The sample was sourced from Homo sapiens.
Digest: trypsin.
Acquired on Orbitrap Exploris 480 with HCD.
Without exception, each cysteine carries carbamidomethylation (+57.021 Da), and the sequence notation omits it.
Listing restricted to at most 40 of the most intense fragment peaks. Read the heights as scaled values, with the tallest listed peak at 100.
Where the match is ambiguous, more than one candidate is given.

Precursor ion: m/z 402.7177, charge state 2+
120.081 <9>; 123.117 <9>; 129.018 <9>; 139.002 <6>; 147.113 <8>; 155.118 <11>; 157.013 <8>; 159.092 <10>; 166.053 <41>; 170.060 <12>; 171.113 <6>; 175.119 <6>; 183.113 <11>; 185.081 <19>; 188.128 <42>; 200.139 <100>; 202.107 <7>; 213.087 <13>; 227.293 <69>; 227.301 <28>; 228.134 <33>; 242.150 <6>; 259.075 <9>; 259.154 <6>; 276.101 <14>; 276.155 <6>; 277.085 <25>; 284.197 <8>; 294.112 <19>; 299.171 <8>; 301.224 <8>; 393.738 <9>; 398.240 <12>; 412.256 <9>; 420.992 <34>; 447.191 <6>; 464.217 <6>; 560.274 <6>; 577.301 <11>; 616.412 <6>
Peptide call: NIIGLQM[Oxidation]
Confidence in the match: 0.99
Chemical formula: C34H61N9O11S; Mass error: -0.3 ppm; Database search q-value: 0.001; Source protein: Calponin-1 (CNN1, P51911); Residues: 162-168; Neutral mass: 803.421 Da; Termini: one end was not made by the enzyme
Peak assignments:
  166.05 y(1)
  200.14 a(2)
  228.13 b(2)
  276.10 y(2)-H2O
  277.09 y(2)-NH3
  284.20 int. IIG
  294.11 y(2)
  299.17 int. GLQ
  398.24 b(4)
  412.26 int. IGLQ
  447.19 y(4)-NH3
  464.22 y(4)
  560.27 y(5)-NH3
  577.30 y(5)